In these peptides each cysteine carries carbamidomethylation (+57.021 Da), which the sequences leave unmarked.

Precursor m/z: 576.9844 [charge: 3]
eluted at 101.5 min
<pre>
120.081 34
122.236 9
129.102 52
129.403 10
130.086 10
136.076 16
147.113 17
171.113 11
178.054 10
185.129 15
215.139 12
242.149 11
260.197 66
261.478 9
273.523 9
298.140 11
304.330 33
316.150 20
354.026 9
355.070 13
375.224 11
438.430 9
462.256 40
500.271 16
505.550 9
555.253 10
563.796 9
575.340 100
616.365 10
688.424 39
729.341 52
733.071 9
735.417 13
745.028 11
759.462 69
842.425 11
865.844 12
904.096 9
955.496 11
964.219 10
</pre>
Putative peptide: DNKIEELQAILSDLK (prob. 99%)
Modifications: none | Monoisotopic mass: 1727.9305 Da | Error: +0.5 ppm | Cleavages seen: 9 of 14 | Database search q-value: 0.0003 | Stretches of unproven order: D1-E6
Assigned peaks: y5+ = 575.340, y7+ = 759.462, y2+ = 260.197, b6+ = 729.341, y1-H2O+ = 129.102, y4+ = 462.256, y6+ = 688.424, internal LSD = 316.150, y1+ = 147.113, internal KIEE = 500.271, internal AI = 185.129, y3+ = 375.224, b7+ = 842.425, internal LSD-H2O = 298.140, internal LQ = 242.149, y1-NH3+ = 130.086

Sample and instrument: Protein cleavage by trypsin. The instrument was Q Exactive.